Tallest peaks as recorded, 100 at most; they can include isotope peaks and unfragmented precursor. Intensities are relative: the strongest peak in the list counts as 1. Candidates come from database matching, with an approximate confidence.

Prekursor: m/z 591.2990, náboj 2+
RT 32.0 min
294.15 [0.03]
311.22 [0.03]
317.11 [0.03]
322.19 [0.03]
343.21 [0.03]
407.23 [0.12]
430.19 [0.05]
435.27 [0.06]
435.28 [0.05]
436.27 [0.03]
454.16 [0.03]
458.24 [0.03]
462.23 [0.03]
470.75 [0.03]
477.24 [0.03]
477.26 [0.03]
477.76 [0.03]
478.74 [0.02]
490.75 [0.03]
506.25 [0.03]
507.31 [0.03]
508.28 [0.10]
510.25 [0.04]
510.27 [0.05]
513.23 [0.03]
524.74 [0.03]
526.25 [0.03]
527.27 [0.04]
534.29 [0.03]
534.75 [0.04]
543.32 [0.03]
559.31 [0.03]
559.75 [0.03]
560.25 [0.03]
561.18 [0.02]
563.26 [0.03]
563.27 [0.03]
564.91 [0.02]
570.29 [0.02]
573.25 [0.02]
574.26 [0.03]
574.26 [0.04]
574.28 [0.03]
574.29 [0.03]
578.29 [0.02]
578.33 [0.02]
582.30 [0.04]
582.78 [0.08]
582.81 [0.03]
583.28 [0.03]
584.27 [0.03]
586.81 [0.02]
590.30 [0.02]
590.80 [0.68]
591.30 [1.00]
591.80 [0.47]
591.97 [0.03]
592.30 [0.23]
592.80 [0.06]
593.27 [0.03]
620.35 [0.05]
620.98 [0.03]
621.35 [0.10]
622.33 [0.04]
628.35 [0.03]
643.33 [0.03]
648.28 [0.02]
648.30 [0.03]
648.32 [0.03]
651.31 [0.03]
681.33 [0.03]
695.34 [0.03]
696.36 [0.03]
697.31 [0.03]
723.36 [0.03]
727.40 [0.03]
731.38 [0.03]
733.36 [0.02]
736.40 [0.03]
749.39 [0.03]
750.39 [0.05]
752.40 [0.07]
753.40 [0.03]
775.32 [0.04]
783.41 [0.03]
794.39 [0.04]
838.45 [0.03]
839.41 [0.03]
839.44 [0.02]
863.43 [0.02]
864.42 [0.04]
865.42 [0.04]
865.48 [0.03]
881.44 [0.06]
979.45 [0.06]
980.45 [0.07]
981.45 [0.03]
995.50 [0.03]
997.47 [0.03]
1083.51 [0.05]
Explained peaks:
mz,ion
407.23,y3
430.19,b4
508.28,y4
582.30,parent-18^2+
582.78,parent-17^2+
583.28,parent-17^2+ 13C
591.30,parent^2+
591.80,parent^2+ 13C
592.30,parent^2+ 13C2
592.80,parent^2+ 13C3
621.35,y5
752.40,y6
863.43,y7-18
864.42,y7-17
865.42,y7-17 13C
881.44,y7
995.50,y8
Suggested sequence: VSNEMITPYK, probability 0.99
Modifications: none | Mass error: +3.1 ppm | Share of listed intensity explained: 44% | Backbone bonds with an ion: 6 of 9 | Observed mass: 1180.583 Da | Order not shown by the fragments: V1-S2, P8-K10

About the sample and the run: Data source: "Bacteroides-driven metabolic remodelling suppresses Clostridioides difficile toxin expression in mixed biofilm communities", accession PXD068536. The biological material was derived from Phocaeicola dorei CL02T00C15. Proteolytic enzyme: trypsin. Measurements were performed with timsTOF Pro as the instrument.